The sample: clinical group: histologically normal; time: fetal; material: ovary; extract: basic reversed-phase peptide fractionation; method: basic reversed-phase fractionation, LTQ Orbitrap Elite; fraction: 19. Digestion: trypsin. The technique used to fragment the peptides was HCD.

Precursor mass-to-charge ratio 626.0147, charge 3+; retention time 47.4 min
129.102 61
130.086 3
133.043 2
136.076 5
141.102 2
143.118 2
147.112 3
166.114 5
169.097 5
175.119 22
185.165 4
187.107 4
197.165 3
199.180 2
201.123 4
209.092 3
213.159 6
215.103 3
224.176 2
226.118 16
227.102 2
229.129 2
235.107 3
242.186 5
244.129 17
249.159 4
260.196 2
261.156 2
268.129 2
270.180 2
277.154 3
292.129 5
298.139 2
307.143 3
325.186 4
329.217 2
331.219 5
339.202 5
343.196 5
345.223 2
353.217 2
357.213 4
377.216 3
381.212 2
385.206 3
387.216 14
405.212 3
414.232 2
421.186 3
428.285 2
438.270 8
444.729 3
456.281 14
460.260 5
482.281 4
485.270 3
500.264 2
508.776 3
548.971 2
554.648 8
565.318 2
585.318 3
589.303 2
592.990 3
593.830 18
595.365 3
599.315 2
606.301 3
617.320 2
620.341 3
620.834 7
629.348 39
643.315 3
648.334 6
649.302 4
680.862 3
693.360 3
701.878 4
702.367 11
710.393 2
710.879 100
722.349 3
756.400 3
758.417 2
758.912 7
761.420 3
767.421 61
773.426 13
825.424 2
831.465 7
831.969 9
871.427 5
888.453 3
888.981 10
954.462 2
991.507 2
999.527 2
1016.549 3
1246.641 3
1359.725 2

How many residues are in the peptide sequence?
Residues: 16.

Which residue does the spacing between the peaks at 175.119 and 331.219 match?
The residue mass of arginine (R) is 156.101, which matches the gap of 156.100.

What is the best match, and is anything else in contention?
1) VDKLYAGLKDLAEERR, probability 0.99

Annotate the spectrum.
y1 175.119; y2 331.219; y2^2+ 166.114; y3 460.260; y4 589.303; y6 773.426; y6^2+ 387.216; y7 888.453; y7^2+ 444.729; y8 1016.549; y8^2+ 508.776; y9^2+ 565.318; y10^2+ 593.830; y11^2+ 629.348; y12^2+ 710.879; y13^2+ 767.421; y14^2+ 831.465; y14^3+ 554.648; y15^2+ 888.981; y15^3+ 592.990; b2 215.103; b3 343.196; b4 456.281; y5-NH3 643.315; y6-NH3 756.400; y7-NH3 871.427; y8-NH3 999.527; y8-NH3^2+ 500.264; y10-NH3^2+ 585.318; y11-NH3^2+ 620.834; y12-H2O^2+ 701.878; y12-NH3^2+ 702.367; y13-H2O^2+ 758.417; y13-NH3^2+ 758.912; b3-H2O 325.186; b4-H2O 438.270; a2 187.107; a4 428.285; prec-NH3^3+ 620.341; internal YA 235.107; internal KL 242.186; internal DK 244.129; internal LY-CO 249.159; internal LY 277.154; internal YAG 292.129; internal DKL 357.213; internal LYAG 405.212; internal GLKD 414.232; immonium Y 136.076; y14^2+ 13C 831.969